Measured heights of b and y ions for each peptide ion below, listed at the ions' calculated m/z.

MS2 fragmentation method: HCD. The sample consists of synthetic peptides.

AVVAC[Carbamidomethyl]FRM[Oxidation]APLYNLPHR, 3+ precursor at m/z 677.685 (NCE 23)
171.113;304 b2
175.119;62 y1
270.181;195 b3
341.218;76 b4
400.214;34 y6^2+
409.231;258 y3
476.231;73 b8^2+
505.283;185 y8^2+
511.749;140 b9^2+
522.315;47 y4
560.276;91 b10^2+
616.818;106 b11^2+
636.358;160 y5
692.369;74 y11^2+
755.371;75 b13^2+
765.904;108 y12^2+
799.421;195 y6
811.913;104 b14^2+
845.919;339 y13^2+
881.437;881 y14^2+
912.505;40 y7
930.972;999 y15^2+
1009.558;172 y8
1022.491;144 b9
1232.628;42 b11

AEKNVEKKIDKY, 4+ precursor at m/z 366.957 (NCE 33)
182.081;999 y1
201.087;183 b2
310.176;685 y2
329.182;65 b3
333.695;145 y5^2+
336.172;101 b6^2+
341.534;58 y8^3+
397.742;228 y6^2+
422.247;68 y10^3+
425.203;516 y3
443.225;349 b4
511.798;155 y8^2+
538.287;474 y4
568.819;298 y9^2+
632.867;68 y10^2+
666.382;539 y5
794.477;143 y6
923.520;175 y7

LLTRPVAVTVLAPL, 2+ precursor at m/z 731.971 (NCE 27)
132.102;2 y1
227.175;4 b2
229.155;999 y2
300.192;89 y3
413.276;6 y4
425.779;9 b8^2+
476.303;74 b9^2+
484.324;9 b4
512.344;5 y5
525.837;115 b10^2+
568.364;9 y11^2+
582.379;75 b11^2+
613.392;1 y6
617.898;34 b12^2+
666.424;3 b13^2+
680.445;6 b6
751.482;9 b7
850.551;25 b8
951.599;39 b9
1050.667;87 b10
1163.751;76 b11
1234.788;496 b12

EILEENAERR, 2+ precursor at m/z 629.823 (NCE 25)
175.119;376 y1
243.134;414 b2
323.175;247 y5^2+
331.220;999 y2
356.218;89 b3
387.696;579 y6^2+
508.760;172 y8^2+
565.302;780 y9^2+
614.303;146 b5
645.343;308 y5
774.385;80 y6
903.428;96 y7
928.426;310 b8
1084.527;342 b9

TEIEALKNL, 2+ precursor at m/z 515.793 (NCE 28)
132.102;59 y1
231.098;999 b2
246.145;77 y2
344.182;120 b3
374.240;221 y3
400.747;80 y7^2+
450.245;18 b8^2+
473.224;52 b4
487.324;127 y4
544.261;84 b5
558.361;272 y5
657.345;56 b6
687.404;398 y6
785.440;17 b7
800.488;503 y7
899.483;76 b8
929.530;28 y8

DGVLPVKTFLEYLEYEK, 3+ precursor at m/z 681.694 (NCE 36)
147.113;204 y1
173.056;230 b2
272.124;999 b3
276.155;148 y2
385.208;40 b4
439.219;355 y3
568.261;310 y4
681.345;447 y5
731.877;210 y11^2+
810.472;96 b8
829.937;136 y13^2+
844.409;373 y6
886.479;34 y14^2+
957.540;83 b9
973.451;289 y7
1086.535;186 y8
1233.604;186 y9
1334.651;272 y10
1462.746;89 y11